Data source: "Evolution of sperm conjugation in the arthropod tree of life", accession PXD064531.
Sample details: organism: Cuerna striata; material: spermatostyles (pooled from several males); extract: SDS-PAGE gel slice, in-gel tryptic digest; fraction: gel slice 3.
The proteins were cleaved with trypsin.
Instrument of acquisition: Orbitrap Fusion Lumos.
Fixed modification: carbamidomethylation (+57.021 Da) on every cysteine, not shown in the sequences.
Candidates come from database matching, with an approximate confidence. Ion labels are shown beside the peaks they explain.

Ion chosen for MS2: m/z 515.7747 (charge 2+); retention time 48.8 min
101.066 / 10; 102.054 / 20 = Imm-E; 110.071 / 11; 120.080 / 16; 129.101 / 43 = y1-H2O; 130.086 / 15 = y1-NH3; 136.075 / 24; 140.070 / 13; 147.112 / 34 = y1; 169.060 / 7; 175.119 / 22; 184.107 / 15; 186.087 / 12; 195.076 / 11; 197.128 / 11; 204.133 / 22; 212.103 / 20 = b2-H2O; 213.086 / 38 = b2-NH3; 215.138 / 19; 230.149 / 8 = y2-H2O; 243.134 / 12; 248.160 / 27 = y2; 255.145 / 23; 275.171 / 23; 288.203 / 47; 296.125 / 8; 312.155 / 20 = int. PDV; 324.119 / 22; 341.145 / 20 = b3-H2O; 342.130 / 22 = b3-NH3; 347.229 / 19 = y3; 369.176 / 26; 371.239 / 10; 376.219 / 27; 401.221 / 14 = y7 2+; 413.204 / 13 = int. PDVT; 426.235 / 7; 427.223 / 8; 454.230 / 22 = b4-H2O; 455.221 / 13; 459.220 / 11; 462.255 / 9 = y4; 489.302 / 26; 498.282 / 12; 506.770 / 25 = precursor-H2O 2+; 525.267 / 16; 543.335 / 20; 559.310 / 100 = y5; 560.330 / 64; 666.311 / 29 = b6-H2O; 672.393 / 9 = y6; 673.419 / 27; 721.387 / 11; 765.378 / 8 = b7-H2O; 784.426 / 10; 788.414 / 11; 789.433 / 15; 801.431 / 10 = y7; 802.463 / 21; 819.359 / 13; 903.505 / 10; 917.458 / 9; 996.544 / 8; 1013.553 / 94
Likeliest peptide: QTEIPDVTK (0.99)
Modified residues: none
Cleavages seen: 7 of 8
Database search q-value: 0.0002
Measured neutral mass: 1029.535 Da
Residues the ladder does not order: Q1-T2